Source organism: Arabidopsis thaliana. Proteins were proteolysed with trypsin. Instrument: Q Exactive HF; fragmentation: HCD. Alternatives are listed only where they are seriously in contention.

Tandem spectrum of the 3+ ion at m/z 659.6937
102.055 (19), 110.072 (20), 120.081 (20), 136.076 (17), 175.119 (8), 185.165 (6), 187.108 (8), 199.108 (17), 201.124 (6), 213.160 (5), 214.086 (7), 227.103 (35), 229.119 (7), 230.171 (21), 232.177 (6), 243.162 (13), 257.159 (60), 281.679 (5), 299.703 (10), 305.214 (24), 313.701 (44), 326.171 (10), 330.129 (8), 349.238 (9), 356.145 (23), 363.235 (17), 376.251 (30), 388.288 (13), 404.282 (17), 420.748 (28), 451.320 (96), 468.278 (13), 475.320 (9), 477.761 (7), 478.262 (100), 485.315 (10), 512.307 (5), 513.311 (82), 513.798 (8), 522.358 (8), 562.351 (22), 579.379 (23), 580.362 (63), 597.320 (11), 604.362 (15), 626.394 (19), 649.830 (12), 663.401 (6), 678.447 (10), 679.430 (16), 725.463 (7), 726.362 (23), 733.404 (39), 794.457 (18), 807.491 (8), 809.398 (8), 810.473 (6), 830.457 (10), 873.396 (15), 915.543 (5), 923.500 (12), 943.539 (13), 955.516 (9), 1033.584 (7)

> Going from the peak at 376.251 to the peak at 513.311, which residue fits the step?
With a residue mass of 137.059, histidine (H) matches the gap of 137.060.

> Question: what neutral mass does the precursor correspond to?
The neutral mass is 1976.059 Da, from (m/z − 1.00728) × 3.

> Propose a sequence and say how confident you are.
(+304.21)-AHLVN(+0.98)DVEDVEK(+304.21) (0.99)

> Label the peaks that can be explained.
imm. E	102.055
imm. H	110.072
LV-CO internal	185.165
VE-CO internal	201.124
LV internal	213.160
VE internal	229.119
b2++	257.159
y2-H2O++	281.679
cleaved tag	305.214
b3++	313.701
VN(+0.98)D internal	330.129
b4++	363.235
b1	376.251
b5++	420.748
y1	451.320
b6++	478.262
a2	485.315
b2	513.311
y2-H2O	562.351
y2	580.362
b3	626.394
b9++	649.830
y3	679.430
b4	725.463
y4	794.457
y5	923.500
b6	955.516

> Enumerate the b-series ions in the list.
b1, b2, b3, b4, b5, b6 and b9.

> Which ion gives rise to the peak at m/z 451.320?
m/z 451.320 = y1; the last residue (K), charge 1+.

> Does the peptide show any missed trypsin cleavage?
None.

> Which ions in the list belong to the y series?
y1, y2, y3, y4 and y5.